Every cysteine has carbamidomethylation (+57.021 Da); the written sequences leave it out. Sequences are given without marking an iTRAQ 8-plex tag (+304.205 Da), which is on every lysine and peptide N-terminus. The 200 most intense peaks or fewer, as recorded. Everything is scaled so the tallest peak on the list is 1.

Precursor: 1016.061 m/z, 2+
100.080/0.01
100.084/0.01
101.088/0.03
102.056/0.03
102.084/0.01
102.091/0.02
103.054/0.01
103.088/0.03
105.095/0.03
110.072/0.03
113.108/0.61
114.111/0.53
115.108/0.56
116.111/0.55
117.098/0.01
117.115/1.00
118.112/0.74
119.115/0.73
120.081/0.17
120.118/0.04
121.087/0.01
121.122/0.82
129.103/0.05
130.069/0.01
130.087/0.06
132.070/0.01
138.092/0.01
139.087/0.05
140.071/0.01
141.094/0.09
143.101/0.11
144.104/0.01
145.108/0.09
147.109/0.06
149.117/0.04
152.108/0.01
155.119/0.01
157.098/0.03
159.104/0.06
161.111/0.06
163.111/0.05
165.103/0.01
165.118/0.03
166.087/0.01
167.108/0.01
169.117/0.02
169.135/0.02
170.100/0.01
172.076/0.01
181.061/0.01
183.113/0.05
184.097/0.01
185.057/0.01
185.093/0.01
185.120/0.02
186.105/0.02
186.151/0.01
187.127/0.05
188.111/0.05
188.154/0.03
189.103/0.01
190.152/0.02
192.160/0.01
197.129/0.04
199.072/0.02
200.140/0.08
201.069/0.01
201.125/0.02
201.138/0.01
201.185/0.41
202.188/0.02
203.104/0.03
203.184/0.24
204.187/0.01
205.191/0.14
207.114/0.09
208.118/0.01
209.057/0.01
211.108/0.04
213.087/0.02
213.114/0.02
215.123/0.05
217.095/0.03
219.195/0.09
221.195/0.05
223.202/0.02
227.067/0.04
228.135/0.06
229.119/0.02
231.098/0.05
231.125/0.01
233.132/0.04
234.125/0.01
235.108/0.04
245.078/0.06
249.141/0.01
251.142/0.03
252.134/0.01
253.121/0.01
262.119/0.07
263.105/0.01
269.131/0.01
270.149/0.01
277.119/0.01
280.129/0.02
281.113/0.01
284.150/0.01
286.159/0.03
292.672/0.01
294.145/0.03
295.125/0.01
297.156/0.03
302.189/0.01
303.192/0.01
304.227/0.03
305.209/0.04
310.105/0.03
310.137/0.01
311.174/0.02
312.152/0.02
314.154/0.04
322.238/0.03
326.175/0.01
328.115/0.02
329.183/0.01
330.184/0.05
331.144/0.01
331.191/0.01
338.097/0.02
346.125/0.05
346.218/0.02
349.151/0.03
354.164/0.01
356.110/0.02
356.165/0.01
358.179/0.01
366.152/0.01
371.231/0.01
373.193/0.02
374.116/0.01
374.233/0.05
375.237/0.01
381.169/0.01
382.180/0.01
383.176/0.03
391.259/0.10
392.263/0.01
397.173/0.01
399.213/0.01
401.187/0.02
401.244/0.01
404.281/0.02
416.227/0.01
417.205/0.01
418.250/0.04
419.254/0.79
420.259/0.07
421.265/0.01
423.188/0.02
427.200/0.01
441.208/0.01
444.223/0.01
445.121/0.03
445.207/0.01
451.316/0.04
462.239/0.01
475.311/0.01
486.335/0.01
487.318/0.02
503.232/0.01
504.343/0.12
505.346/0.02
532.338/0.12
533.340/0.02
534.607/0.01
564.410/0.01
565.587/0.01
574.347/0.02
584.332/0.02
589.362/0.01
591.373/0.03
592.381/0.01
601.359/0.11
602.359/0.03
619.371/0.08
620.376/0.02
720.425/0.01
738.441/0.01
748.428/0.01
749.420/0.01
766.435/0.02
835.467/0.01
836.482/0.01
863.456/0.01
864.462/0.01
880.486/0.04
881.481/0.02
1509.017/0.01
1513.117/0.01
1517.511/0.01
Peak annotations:
ion	m/z
immonium E	102.06
tag reporter	113.11
tag reporter	114.11
tag reporter	115.11
tag reporter	116.11
tag reporter	117.12
tag reporter	118.11
tag reporter	119.12
tag reporter	120.12
tag reporter	121.12
intact tag	305.21
internal NIT-H2O	311.17
internal TED-H2O	328.12
internal NIT	329.18
internal SFN-H2O	331.14
internal TED	346.13
internal SFN	349.15
internal EDE-H2O	356.11
internal EDE	374.12
a1	391.26
a1 iso1	392.26
b1	419.25
b1 iso1	420.26
b1 iso2	421.27
y1	451.32
internal LSFN	462.24
a2	504.34
a2 iso1	505.35
b2	532.34
b2 iso1	533.34
a3	591.37
a3 iso1	592.38
b3-H2O	601.36
b3-H2O iso1	602.36
b3	619.37
b3 iso1	620.38
a4	738.44
b4-H2O	748.43
b4-H2O iso1	749.42
b4	766.44
b5-NH3	863.46
b5-NH3 iso1	864.46
b5	880.49
b5 iso1	881.48
Candidates:
1. NLSFNITEDELK (high)
Mods: only the fixed ones; Calculated mass: 2030.1145 Da; Measured neutral mass: 2030.107 Da; Order not fixed by the main ion series: I6-L11

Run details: Sample organism: Rattus rattus. Sample conditions: material: INS-1E insulinoma cells; strain: INS-1E. enzyme=trypsin. Recorded with HCD fragmentation (instrument: LTQ Orbitrap Velos).